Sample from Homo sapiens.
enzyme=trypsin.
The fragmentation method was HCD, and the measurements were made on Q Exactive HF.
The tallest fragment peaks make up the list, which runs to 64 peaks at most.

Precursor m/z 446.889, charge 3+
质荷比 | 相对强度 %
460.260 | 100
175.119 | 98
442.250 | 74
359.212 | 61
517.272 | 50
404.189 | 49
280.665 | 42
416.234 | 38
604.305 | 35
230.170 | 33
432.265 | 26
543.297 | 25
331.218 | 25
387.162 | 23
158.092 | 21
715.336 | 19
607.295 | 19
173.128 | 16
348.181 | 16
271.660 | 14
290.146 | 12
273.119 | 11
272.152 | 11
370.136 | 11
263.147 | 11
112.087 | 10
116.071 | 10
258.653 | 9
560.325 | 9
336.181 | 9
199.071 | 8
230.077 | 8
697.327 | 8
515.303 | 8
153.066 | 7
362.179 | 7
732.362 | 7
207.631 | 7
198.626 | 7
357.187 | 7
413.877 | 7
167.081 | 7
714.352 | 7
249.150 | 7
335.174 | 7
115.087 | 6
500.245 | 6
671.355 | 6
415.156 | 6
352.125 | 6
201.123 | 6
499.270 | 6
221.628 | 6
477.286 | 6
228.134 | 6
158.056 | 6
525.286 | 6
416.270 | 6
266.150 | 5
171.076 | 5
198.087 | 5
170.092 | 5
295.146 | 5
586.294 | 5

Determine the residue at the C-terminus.
R (arginine).

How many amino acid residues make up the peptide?
9 residues.

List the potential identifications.
[TMT6plex]-ETM[Oxidation]QSLNDR - 99%

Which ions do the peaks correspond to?
112.087 -> imm R-NH3, 158.092 -> y1-NH3, 173.128 -> internal-SL-CO, 175.119 -> y1, 201.123 -> internal-SL, 228.134 -> internal-LN, 230.077 -> internal-ND, 230.170 -> intact tag, 273.119 -> y2-NH3, 290.146 -> y2, 331.218 -> a1, 359.212 -> b1, 387.162 -> y3-NH3, 404.189 -> y3, 432.265 -> a2, 442.250 -> b2-H2O, 460.260 -> b2, 500.245 -> y4-NH3, 517.272 -> y4, 543.297 -> b3-CH4SO, 586.294 -> y5-H2O, 604.305 -> y5, 607.295 -> b3, 671.355 -> b4-CH4SO, 714.352 -> y6-H2O, 715.336 -> y6-NH3, 732.362 -> y6

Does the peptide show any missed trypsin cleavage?
It has none.